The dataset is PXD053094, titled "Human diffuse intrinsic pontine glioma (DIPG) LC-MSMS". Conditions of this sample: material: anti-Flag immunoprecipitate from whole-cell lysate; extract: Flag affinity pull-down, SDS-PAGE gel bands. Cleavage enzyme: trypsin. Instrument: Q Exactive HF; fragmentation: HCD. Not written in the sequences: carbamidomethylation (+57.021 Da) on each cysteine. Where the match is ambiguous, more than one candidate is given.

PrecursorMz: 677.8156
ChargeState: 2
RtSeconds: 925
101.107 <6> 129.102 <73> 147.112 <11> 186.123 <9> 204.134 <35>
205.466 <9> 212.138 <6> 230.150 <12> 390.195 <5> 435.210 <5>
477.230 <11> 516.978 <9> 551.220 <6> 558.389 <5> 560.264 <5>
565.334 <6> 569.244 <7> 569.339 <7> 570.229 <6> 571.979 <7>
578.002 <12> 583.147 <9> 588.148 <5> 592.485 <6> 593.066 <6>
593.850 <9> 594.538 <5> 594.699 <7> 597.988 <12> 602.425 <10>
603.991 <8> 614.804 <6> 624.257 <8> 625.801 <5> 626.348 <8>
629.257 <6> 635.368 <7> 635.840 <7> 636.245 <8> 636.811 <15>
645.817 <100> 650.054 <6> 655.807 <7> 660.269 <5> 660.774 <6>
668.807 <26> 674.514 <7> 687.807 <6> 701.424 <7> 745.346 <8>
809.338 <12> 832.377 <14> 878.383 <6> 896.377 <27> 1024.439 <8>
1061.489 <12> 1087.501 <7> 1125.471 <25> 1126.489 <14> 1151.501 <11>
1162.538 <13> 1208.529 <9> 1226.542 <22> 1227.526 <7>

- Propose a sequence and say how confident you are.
  KTTQSGQM(+15.99)SGEGK
Match probability: 99%

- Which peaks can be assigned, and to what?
  * 101.107 = a1
* 129.102 = y1-H2O
* 147.112 = y1
* 186.123 = y2-H2O
* 204.134 = y2
* 212.138 = b2-H2O
* 230.150 = b2
* 390.195 = y4
* 477.230 = y5
* 560.264 = y6-CH4SO
* 624.257 = y6
* 645.817 = parent-CH4SO(2+)
* 668.807 = parent-H2O(2+)
* 745.346 = y8-CH4SO
* 809.338 = y8
* 832.377 = y9-CH4SO
* 878.383 = y9-H2O
* 896.377 = y9
* 1024.439 = y10
* 1061.489 = y11-CH4SO
* 1087.501 = b11-CH4SO
* 1125.471 = y11
* 1151.501 = b11
* 1162.538 = y12-CH4SO
* 1208.529 = b12
* 1226.542 = y12